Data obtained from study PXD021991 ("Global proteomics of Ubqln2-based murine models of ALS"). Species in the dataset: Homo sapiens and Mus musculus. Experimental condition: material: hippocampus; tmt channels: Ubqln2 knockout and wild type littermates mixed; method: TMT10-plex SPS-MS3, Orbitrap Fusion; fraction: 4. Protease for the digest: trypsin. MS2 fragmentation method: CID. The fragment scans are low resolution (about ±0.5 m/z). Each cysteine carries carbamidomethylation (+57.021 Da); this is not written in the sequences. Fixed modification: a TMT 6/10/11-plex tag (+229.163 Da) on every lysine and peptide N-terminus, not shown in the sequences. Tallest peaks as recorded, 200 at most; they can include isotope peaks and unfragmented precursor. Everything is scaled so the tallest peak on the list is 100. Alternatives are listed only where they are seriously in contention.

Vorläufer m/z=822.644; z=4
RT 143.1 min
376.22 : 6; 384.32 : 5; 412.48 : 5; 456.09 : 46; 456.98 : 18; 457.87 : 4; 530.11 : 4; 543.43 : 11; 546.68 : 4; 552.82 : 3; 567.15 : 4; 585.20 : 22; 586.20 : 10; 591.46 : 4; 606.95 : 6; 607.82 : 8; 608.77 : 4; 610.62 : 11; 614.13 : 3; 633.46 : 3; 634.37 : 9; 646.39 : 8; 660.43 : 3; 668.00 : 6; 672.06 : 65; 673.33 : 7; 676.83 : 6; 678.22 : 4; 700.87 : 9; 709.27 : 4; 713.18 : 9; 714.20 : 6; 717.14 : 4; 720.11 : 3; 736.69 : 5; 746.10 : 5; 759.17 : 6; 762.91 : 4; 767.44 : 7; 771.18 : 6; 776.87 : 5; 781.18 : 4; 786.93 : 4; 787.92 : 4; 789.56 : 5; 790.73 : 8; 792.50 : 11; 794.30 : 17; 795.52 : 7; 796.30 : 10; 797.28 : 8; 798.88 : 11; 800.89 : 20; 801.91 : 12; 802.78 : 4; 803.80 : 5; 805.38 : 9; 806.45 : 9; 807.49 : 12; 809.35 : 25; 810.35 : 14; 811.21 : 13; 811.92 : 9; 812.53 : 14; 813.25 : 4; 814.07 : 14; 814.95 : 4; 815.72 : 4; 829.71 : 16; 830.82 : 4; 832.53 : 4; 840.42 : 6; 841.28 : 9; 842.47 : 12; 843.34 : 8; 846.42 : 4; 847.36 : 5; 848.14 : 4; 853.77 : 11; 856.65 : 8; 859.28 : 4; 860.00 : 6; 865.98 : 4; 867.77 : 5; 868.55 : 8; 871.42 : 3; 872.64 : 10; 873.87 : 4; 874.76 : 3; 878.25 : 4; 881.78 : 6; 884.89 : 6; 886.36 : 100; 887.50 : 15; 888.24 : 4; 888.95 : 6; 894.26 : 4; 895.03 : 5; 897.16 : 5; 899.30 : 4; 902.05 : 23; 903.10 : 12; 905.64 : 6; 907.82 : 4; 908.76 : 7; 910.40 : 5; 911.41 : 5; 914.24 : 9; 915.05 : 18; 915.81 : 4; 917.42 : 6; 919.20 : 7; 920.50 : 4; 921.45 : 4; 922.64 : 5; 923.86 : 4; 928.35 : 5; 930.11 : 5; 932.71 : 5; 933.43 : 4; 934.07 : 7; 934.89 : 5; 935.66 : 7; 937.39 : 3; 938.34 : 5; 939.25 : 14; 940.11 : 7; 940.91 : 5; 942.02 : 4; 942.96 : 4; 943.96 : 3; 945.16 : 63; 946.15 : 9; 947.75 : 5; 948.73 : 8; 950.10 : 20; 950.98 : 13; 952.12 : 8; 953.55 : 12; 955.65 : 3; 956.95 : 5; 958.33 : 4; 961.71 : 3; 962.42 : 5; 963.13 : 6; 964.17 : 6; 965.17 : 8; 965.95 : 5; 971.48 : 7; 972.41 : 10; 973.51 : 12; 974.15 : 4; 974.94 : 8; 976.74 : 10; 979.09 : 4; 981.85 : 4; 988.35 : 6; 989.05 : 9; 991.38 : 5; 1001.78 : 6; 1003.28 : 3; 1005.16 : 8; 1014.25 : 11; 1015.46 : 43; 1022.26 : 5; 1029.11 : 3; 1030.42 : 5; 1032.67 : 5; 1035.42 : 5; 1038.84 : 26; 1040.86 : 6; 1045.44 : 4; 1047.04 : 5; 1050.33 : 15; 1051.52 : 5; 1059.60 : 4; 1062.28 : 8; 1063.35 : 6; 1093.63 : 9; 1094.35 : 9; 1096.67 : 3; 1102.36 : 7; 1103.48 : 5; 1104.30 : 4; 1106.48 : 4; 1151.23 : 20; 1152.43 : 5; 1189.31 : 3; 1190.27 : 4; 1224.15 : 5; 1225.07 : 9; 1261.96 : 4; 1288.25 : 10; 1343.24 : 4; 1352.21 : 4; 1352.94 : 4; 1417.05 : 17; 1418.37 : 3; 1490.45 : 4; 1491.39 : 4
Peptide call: DHGEVGMEEEPFALGAEASNFQQEPIAR
Certainty: 99%
Elemental formula: C139[13C]4H216N37[15N]O49S | Share of listed intensity explained: 22% | Bond coverage: 10 of 27 | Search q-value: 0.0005 | From protein: Synaptopodin (Synpo, Q8CC35) | Location: 641-668 | Protein's organism: Mus musculus | Measured neutral mass: 3286.547 Da | Stretches of unproven order: D1-V5, G6-E10, P11-A13, G15-A16, E17-A18, S19-F21, P25-R28
Peak annotations: y_4 = 456.09 | y_5 = 585.20 | y_7 = 841.28 | y_18 2+ = 973.51 | b_5 = 767.44 | b_10 2+ = 672.06 | b_13 2+ = 829.71 | b_14 2+ = 886.36 | b_16 2+ = 950.10 | b_18 2+ = 1050.33 | b_22 2+ = 1288.25 | b_24 2+ = 1417.05 | b_19 2+ or y_20-H2O 2+ = 1093.63 | y_4 iso1 = 456.98 | y_5 iso1 = 586.20